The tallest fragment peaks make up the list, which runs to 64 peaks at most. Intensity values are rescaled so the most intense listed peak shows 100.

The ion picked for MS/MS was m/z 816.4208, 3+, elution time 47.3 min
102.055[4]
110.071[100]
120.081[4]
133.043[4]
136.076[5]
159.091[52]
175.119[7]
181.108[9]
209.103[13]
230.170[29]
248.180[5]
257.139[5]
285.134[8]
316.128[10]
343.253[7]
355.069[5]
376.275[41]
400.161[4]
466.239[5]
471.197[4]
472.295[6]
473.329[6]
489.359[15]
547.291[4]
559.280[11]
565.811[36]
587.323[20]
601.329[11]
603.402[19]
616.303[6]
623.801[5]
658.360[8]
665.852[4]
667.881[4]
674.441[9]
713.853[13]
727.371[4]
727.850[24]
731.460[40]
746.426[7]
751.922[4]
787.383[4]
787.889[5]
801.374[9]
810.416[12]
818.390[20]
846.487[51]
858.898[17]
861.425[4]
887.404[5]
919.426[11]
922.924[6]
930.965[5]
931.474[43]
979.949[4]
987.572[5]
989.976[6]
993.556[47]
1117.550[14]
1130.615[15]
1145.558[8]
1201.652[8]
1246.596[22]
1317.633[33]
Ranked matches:
* [+229.1629]-LEDAC[+57.0215]LWEAHFDGANLK[+229.1629]	0.99
Modified residues: a TMT 6/10/11-plex tag on the N-terminus, carbamidomethylation on C5 and a TMT 6/10/11-plex tag on K17; Molecular formula: C104[13C]8H169N25[15N]2O32S; Calculated monoisotopic mass: 2446.2357 Da; Intensity explained: 85%; Organism: Oceanidesulfovibrio marinus; Measured neutral mass: 2446.241 Da
Fragment annotation: 102.055: immonium E, 110.071: immonium H, 120.081: immonium F, 133.043: immonium C(cam), 159.091: immonium W, 181.108: int. AH-CO, 209.103: int. AH, 230.170: tag ion, 257.139: int. HF-CO, 285.134: int. HF, 316.128: int. WE, 343.253: b(1), 376.275: y(1), 400.161: int. HFD, 471.197: int. AHFD, 472.295: b(2), 489.359: y(2), 565.811: y(8) 2+, 587.323: b(3), 601.329: y(9) 2+, 603.402: y(3), 658.360: b(4), 665.852: y(10) 2+, 674.441: y(4), 727.850: b(10) 2+, 731.460: y(5), 810.416: p-H2O 3+, 818.390: b(5), 846.487: y(6), 858.898: b(12) 2+, 887.404: b(13) 2+, 922.924: b(14) 2+, 930.965: y(14) 2+, 931.474: b(6), 979.949: b(15) 2+, 993.556: y(7), 1117.550: b(7), 1130.615: y(8), 1201.652: y(9), 1246.596: b(8), 1317.633: b(9)

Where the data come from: This one is from Oceanidesulfovibrio marinus. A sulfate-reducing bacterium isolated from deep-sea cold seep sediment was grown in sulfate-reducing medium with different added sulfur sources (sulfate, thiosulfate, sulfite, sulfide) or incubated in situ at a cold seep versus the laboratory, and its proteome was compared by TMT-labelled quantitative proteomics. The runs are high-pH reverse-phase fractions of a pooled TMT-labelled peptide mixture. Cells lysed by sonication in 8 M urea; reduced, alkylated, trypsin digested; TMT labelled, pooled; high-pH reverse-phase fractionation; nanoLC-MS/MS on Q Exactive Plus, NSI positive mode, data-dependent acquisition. Protease: trypsin. Tandem mass spectra were obtained on Q Exactive Plus by means of HCD fragmentation.